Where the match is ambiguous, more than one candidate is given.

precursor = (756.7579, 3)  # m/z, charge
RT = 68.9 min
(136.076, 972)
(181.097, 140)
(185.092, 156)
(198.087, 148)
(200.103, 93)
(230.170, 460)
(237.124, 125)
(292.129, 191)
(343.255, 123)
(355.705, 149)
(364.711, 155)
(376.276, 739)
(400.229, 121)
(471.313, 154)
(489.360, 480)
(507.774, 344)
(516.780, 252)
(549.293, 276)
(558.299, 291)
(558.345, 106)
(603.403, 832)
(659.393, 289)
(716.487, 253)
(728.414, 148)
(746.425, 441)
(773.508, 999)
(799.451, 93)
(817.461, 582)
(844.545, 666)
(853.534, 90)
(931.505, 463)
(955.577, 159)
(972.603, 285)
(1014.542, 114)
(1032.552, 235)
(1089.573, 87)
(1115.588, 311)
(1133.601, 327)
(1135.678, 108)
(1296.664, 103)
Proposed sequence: [TMT6plex]-IQSTSANTTYQAGLNLK[TMT6plex]
ID confidence: secure
Not ruled out: nothing close
Modifications: a TMT 6/10/11-plex tag on the N-terminus and a TMT 6/10/11-plex tag on K17
Theoretical neutral mass: 2267.2527 Da
Precursor mass error: -0.4 ppm
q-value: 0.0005
Precursor neutral mass: 2267.252 Da
Peak assignments: Imm-Y 136.08, internal QA 200.10, tag ion 230.17, internal YQ 292.13, b1 343.26, y1 376.28, b2 471.31, y2 489.36, b3 558.35, y3 603.40, b4 659.39, y4 716.49, b5-H2O 728.41, b5 746.43, y5 773.51, b6-H2O 799.45, b6 817.46, y6 844.55, b7 931.51, y7-NH3 955.58, y7 972.60, b8-H2O 1014.54, b8 1032.55, b9-H2O 1115.59, b9 1133.60, b10 1296.66

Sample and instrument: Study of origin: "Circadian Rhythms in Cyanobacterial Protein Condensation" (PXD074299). Sample organism: Synechococcus elongatus PCC 7942 = FACHB-805. Sample conditions: strain: PCC 7942; time: dusk; extract: insoluble pellet fraction. Digestion of the proteins employed trypsin. The measurements used Orbitrap Fusion Lumos as the mass spectrometer and HCD for fragmentation.